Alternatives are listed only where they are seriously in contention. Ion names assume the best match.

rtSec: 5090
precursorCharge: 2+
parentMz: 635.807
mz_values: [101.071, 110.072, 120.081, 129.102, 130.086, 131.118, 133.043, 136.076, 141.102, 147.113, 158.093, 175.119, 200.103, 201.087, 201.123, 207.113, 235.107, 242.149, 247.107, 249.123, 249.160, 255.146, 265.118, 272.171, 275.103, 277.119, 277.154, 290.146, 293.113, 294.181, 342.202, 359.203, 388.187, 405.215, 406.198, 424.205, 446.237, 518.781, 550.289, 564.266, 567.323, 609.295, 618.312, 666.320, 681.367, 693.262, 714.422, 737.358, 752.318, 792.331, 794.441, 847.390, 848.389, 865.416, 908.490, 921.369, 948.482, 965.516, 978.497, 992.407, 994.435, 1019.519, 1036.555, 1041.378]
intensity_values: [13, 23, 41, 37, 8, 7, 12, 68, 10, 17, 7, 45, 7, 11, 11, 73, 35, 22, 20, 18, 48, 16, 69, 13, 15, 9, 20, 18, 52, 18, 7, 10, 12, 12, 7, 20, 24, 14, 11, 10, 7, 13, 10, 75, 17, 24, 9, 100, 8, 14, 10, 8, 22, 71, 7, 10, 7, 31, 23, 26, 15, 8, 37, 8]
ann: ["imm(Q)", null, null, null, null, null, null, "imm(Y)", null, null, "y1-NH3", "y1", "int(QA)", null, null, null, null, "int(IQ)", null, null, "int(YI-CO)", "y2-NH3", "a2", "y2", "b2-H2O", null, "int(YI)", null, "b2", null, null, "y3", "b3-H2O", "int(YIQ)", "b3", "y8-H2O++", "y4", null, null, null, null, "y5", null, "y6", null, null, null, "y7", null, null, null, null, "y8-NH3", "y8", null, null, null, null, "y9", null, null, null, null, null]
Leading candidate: EYIQAGYSSPR, very strong
Modified residues: none; Chemical formula: C56H83N15O19; Calculated monoisotopic mass: 1269.5990 Da; Bond coverage: 9 of 10; From protein: 2-oxoglutarate and iron-dependent oxygenase JMJD4 (JMJD4, Q9H9V9); Taxon: Homo sapiens; Observed mass: 1269.599 Da; Order not fixed by the main ion series: E1-Y2

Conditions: The material is from Homo sapiens. Sample conditions: material: ejaculated spermatozoa. Protein digestion was performed with trypsin. Fragment ions were generated by HCD.